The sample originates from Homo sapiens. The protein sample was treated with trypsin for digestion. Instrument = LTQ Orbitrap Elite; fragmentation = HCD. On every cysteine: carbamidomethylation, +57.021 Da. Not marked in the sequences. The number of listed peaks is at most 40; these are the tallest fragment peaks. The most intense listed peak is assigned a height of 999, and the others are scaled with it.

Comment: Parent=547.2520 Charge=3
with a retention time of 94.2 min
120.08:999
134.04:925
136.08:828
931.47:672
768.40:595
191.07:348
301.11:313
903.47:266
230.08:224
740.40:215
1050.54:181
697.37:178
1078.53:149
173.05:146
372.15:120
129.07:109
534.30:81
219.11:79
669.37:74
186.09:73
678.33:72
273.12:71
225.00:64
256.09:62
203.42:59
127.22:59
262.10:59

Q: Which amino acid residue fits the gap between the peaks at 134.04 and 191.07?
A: The distance between the peaks is 57.03, which fits the residue mass of glycine (G), 57.02.

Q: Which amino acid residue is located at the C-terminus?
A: Aspartate (D)

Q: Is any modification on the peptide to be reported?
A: No.

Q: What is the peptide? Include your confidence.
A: YRLTYAYFAGGDAGD
Estimated confidence: 99%
Next best: nothing close

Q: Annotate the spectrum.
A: 134.04: y1, 191.07: y2, 262.10: y3, 534.30: b4, 697.37: b5, 768.40: b6, 931.47: b7, 1078.53: b8, 173.05: y2-H2O, 669.37: a5, 740.40: a6, 903.47: a7, 1050.54: a8, 129.07: int(AG), 186.09: int(AGG), 219.11: int(FA), 230.08: int(GGD), 301.11: int(AGGD), 120.08: imm. F, 136.08: imm. Y

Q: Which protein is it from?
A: Fibrinogen gamma chain (FGG, P02679), residues 300 to 314.

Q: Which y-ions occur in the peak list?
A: y1, y2 and y3.